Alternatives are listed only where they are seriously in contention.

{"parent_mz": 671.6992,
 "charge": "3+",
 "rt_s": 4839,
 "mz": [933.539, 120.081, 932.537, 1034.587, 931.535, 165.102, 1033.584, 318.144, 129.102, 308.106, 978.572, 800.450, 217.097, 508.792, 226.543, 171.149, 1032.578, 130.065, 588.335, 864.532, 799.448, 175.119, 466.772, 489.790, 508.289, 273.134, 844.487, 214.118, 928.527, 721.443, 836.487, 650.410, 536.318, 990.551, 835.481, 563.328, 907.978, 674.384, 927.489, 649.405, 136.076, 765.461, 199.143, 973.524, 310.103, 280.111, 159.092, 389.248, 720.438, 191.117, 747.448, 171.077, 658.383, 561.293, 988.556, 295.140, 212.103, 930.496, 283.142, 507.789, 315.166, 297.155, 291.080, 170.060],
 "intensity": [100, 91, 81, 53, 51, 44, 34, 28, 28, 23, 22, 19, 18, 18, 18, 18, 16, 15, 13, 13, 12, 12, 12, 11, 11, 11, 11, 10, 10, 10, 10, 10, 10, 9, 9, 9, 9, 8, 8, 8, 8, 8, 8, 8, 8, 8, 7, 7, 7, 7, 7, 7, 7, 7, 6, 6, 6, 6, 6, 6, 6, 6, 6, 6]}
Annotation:
y(4)+	561.293
y(5)+	674.384
y(7)+	844.487
y(8)+	973.524
y(15)++	907.978
b(2)+	199.143
b(8)+	927.489
y(1)-H2O+	129.102
a(2)+	171.149
Best match: VVNELKDEIEGLLEERK
Estimated probability: 0.90
Could also be: none in contention
Matched intensity: 10%; Bonds covered: 6 of 16; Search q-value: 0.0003; Observed mass: 2012.076 Da
Probable co-eluting peptide: FC(cam)TPNALFTLR [z=2] - y(1)+ 175.119, b(2)+ 308.106, y(3)+ 389.248, y(4)+ 536.318, y(5)+ 649.405, y(6)+ 720.438, y(8)+ 931.535, y(9)+ 1032.578

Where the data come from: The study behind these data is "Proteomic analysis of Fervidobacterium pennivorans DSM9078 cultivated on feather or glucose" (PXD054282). Source organism: Fervidobacterium pennivorans DSM 9078. Experimental condition: strain: DSM 9078; genome: CP003260. The proteins had been digested by trypsin. For these measurements the instrument was Orbitrap Exploris 480.